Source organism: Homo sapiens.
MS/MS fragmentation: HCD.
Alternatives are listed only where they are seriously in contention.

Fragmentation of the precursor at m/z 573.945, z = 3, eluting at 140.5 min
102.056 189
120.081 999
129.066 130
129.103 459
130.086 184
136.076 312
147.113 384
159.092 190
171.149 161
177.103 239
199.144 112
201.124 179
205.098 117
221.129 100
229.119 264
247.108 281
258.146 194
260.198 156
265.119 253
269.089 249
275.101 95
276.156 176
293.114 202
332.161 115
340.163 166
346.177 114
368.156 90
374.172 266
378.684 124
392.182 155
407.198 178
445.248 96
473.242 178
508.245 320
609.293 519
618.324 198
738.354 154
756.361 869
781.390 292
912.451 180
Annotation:
  147.113 y(1) +K
  276.156 y(2) +E
  407.198 y(3) +M
  508.245 y(4) +T
  609.293 y(5) +T
  756.361 y(6) +F
  378.684 y(6)^2
  912.451 y(8) +GV
  293.114 b(2) +EY
  392.182 b(3) +V
  129.103 y(1)-H2O
  130.086 y(1)-NH3
  258.146 y(2)-H2O
  738.354 y(6)-H2O
  275.101 b(2)-H2O
  374.172 b(3)-H2O
  473.242 b(4)-H2O
  102.056 a(1)
  265.119 a(2)
  171.149 internal-VV-CO
  199.144 internal-VV
  201.124 internal-VE-CO
  229.119 internal-VE
  120.081 imm. F
  136.076 imm. Y
Likeliest peptide: EYVVESTGVFTTMEK
Match confidence: almost certain, 99%
Modifications: none
Elemental formula: C76H118N16O27S
Explained intensity: 74%
Cleavages seen: 9 of 14
Protein match: Glyceraldehyde-3-phosphate dehydrogenase (GAPDH, P04406)
Position in protein: 93-107
Species: Homo sapiens
Observed mass: 1718.813 Da
Stretches of unproven order: E1-Y2, V4-T7, G8-V9